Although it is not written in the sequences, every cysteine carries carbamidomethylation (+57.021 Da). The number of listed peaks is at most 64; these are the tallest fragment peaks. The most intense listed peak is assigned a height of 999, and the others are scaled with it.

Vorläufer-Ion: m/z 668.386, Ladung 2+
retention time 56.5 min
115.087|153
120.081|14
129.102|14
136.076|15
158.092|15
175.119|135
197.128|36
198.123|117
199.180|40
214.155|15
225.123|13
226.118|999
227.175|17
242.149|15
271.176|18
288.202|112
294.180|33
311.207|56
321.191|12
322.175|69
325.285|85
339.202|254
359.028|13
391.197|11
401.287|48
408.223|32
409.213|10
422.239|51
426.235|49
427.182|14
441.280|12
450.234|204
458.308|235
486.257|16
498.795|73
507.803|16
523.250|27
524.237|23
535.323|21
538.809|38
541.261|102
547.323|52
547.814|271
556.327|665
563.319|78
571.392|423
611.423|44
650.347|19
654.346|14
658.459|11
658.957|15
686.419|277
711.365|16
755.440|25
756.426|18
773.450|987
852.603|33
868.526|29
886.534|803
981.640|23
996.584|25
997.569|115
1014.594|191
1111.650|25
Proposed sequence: [Gln->pyro-Glu]-QLPQLSDLGLLR, 99%
Molecular formula: C60H102N16O18
Matched intensity: 91%
Protein match: Fanconi anemia group E protein (FANCE, Q9HB96)
Protein positions: 332-343
Precursor neutral mass: 1334.757 Da
Order taken from the database: Q1-L2
Annotation: {"226.118": "PQ internal", "773.450": "y7", "886.534": "y8", "556.327": "y10²⁺", "571.392": "y5", "686.419": "y6", "547.814": "y10-NH3²⁺", "339.202": "LPQ internal", "458.308": "y4", "450.234": "b4", "1014.594": "y9", "175.119": "y1", "198.123": "PQ-CO internal", "997.569": "y9-NH3", "288.202": "y2", "541.261": "PQLSD internal", "563.319": "b5", "498.795": "y9-H2O²⁺", "322.175": "b3", "547.323": "y10-H2O²⁺", "422.239": "a4", "426.235": "PQLS internal", "401.287": "y3", "199.180": "LL-CO internal", "197.128": "a2", "294.180": "a3", "868.526": "y8-H2O", "996.584": "y9-H2O", "1111.650": "y10", "755.440": "y7-H2O", "535.323": "a5", "650.347": "b6", "756.426": "y7-NH3", "271.176": "y2-NH3", "227.175": "LL internal", "507.803": "y9²⁺", "214.155": "QL-CO internal", "158.092": "y1-NH3", "242.149": "QL internal", "654.346": "PQLSDL internal", "225.123": "b2", "441.280": "y4-NH3"}

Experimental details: The sample analysed here came from Homo sapiens. For these spectra the fragmentation method was HCD.